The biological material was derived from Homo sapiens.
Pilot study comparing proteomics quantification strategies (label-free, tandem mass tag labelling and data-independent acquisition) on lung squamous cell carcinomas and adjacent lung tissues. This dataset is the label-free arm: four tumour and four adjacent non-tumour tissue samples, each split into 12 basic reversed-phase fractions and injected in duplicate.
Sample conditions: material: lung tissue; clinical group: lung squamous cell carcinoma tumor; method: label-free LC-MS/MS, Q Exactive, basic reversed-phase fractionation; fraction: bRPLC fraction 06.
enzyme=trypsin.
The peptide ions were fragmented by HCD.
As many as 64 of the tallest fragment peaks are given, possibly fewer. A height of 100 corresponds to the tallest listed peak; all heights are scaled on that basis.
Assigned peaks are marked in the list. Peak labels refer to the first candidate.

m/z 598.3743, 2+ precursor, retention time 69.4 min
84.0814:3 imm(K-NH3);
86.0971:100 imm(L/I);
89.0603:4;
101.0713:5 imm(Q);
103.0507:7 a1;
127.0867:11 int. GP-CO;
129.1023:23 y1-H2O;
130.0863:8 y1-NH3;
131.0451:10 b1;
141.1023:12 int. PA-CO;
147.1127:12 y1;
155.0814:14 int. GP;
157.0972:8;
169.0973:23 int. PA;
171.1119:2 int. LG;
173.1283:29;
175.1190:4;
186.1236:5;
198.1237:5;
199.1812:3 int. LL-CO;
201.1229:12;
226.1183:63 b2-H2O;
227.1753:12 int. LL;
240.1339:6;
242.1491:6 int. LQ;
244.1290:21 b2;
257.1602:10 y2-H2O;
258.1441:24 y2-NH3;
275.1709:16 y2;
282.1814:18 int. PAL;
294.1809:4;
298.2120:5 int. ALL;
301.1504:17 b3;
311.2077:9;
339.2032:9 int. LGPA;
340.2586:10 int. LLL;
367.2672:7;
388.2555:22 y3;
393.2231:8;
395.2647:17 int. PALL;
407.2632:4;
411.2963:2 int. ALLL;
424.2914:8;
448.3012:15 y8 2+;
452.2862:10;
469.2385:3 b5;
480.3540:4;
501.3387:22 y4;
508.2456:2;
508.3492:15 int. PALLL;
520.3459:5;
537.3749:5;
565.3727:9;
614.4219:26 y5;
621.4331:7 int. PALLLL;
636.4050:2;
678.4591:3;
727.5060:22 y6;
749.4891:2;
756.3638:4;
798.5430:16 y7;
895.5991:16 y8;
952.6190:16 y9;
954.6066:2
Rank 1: [Carbamyl]-SLGPALLLLQK, 0.99
Modifications: carbamylation on the N-terminus
Chemical formula: C55H98N14O15
Theoretical neutral mass: 1194.7336 Da
Explained intensity: 80%
Organism: Homo sapiens
Measured neutral mass: 1194.734 Da